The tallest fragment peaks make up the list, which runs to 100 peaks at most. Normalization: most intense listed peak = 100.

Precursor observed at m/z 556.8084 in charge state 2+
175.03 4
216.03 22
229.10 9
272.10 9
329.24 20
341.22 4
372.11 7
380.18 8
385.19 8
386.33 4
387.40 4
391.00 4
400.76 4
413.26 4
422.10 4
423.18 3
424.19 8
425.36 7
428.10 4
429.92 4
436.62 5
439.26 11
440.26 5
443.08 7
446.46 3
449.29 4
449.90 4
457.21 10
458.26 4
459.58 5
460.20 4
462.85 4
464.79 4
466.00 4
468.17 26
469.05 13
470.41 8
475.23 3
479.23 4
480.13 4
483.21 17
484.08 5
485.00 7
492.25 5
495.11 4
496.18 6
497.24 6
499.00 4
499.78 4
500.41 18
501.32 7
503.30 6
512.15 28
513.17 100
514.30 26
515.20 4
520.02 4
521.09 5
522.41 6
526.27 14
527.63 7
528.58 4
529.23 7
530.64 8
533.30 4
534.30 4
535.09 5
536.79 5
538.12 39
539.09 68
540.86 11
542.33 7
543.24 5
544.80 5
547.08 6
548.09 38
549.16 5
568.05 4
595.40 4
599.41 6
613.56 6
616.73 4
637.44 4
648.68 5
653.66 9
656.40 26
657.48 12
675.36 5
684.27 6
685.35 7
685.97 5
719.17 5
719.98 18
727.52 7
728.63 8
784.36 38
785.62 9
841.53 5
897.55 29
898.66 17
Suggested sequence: SQLGAGVDLPR - 0.99
Error: +3.3 ppm | Bonds covered: 10 of 10 | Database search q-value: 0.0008 | Precursor neutral mass: 1111.602 Da | Stretches of unproven order: none
Peaks accounted for: {"175.03": "y_1", "216.03": "b_2", "272.10": "y_2", "329.24": "b_3", "385.19": "y_3", "439.26": "b_5-18", "457.21": "b_5", "483.21": "y_4-17", "484.08": "y_4-17 isotope", "497.24": "b_6-17", "500.41": "y_4", "501.32": "y_4 isotope", "513.17": "y_10^2", "548.09": "p-18^2", "595.40": "b_7-18", "599.41": "y_5", "656.40": "y_6", "657.48": "y_6 isotope", "727.52": "y_7", "784.36": "y_8", "841.53": "b_9", "897.55": "y_9", "898.66": "y_9 isotope"}

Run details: Enzymatic digestion was performed using trypsin. Instrument = LTQ Orbitrap Elite. Fragment tolerance: 0.5 m/z.